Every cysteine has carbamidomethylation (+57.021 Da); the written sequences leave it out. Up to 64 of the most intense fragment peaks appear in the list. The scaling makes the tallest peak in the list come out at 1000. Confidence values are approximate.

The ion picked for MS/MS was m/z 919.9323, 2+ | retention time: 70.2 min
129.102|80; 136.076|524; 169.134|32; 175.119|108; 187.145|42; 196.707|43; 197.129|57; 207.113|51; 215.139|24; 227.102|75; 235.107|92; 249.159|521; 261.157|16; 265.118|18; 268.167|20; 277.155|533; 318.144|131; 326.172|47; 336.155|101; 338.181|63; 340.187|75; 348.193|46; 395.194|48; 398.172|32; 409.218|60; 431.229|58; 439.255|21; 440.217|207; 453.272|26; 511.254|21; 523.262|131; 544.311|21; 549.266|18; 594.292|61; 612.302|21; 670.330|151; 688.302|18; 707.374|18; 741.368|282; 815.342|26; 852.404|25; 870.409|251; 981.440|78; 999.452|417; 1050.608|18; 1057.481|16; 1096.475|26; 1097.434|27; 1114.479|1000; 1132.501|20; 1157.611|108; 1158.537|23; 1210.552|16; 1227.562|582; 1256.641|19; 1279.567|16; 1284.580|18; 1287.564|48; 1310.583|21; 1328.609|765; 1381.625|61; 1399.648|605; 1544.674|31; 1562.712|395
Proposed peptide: YLYATLDEEAFNAYR [0.99]
Elemental formula: C85H119N19O27 | Calculated monoisotopic mass: 1837.8523 Da | Precursor error: -1.2 ppm | Explained intensity: 88% | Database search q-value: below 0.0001 | Protein match: Fatty acid synthase subunit alpha (SMACR_00841, A0A8S8ZM27) | Location: 1188-1202 | Taxon: Sordaria macrospora | Observed mass: 1837.850 Da
Fragment annotation: 175.119 (y1), 338.181 (y2), 409.218 (y3), 523.262 (y4), 670.330 (y5), 741.368 (y6), 870.409 (y7), 999.452 (y8), 1114.479 (y9), 1227.562 (y10), 1328.609 (y11), 1399.648 (y12), 1562.712 (y13), 277.155 (b2), 440.217 (b3), 511.254 (b4), 612.302 (b5), 852.404 (y7-H2O), 981.440 (y8-H2O), 1096.475 (y9-H2O), 1381.625 (y12-H2O), 594.292 (b5-H2O), 707.374 (b6-H2O), 249.159 (a2), 187.145 (int(TL-CO)), 197.129 (int(TL-H2O)), 207.113 (int(YA-CO)), 215.139 (int(TL)), 235.107 (int(YA)), 318.144 (int(YAT-H2O)), 336.155 (int(YAT)), 348.193 (int(LYA)), 136.076 (imm Y)

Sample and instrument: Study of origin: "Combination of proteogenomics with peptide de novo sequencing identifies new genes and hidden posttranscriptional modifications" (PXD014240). The specimen is from Sordaria macrospora. The sample: strain: R19027 (wild type); genotype: wild type; genome: PRJNA391581; material: mycelium; time: 7 days; medium: BMM liquid medium; method: trypsin digestion, pH 8. enzyme=trypsin.